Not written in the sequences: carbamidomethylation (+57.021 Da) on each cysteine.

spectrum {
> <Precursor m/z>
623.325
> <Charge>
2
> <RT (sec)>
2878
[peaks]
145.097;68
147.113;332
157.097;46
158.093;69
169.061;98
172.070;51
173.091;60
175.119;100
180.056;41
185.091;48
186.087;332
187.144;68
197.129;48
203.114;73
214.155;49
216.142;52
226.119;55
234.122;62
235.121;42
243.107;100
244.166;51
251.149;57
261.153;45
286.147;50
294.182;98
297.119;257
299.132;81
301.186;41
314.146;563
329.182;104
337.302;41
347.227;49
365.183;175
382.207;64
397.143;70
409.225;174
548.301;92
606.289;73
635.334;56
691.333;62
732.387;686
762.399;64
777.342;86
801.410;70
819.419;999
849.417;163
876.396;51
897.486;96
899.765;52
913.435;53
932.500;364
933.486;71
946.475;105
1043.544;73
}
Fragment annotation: y8 at 819.42; y7 at 732.39; b3 at 314.15; y9 at 932.50; y1 at 147.11; b2 at 186.09; b3-NH3 at 297.12; b4-H2O at 409.23; internal QIS at 329.18; internal NQ at 243.11; b2-NH3 at 169.06; y5 at 548.30; internal PSN at 299.13; y10-NH3 at 1043.54; y8-H2O at 801.41; a2 at 158.09; y6 at 635.33; a3 at 286.15; y3 at 347.23; internal SP at 185.09; internal SP-CO at 157.10
Interpretation: ANQISPSNSSLK
Est. probability: 99%
PTMs: none; Cleavages seen: 8 of 11; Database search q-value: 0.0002; Source protein: B-cell CLL/lymphoma 9-like protein (BCL9L, Q86UU0); Location: 84-95; Organism: Homo sapiens; Stretches of unproven order: A1-N2, N8-S9, S10-L11

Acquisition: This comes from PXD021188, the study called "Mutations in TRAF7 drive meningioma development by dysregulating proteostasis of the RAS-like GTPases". Material from Homo sapiens was analysed. Sample conditions: material: primary meningeal cells; extract: tryptic digest, total proteome. The peptides come from proteins digested with trypsin. The mass spectrometer used for acquisition was Q Exactive HF.